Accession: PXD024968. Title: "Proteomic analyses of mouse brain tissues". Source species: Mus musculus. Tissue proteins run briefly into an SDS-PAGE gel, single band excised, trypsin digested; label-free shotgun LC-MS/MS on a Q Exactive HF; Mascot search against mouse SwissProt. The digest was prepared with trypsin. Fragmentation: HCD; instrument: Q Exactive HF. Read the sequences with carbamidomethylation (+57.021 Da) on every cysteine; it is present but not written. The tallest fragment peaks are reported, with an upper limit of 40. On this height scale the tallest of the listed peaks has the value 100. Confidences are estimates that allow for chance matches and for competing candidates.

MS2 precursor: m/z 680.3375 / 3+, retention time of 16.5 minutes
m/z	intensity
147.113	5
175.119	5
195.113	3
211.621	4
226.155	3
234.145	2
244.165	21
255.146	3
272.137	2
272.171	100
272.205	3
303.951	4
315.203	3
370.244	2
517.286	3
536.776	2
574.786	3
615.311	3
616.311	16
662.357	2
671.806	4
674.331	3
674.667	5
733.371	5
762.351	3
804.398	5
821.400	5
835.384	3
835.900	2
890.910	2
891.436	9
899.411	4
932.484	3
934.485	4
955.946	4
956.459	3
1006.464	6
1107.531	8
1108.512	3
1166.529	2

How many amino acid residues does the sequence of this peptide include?
The peptide is 19 residues long.

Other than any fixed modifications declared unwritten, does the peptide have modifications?
None to report.

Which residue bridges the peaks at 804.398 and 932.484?
Gap: 128.086 | Match: lysine (K) | Residue mass: 128.095

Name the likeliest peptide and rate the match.
KLQEMSSKTDSATDTTAPK
ID confidence: confident, 99%

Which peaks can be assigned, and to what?
147.113 = y_1; 226.155 = y_2-H2O; 244.165 = y_2; 315.203 = y_3; 370.244 = b_3; 574.786 = b_10++; 674.331 = precursor-H2O+++; 674.667 = precursor-NH3+++; 733.371 = y_7; 762.351 = y_15-NH3++; 804.398 = b_7; 835.384 = y_16++; 890.910 = y_17-NH3++; 891.436 = y_9; 899.411 = y_17++; 932.484 = b_8; 955.946 = y_18++; 1006.464 = y_10; 1107.531 = y_11

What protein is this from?
Fatty acid synthase (Fasn, P19096), residues 2180 to 2198.

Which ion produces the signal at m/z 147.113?
Ion y_1 is the peak at m/z 147.113: the last residue (K), charge 1+.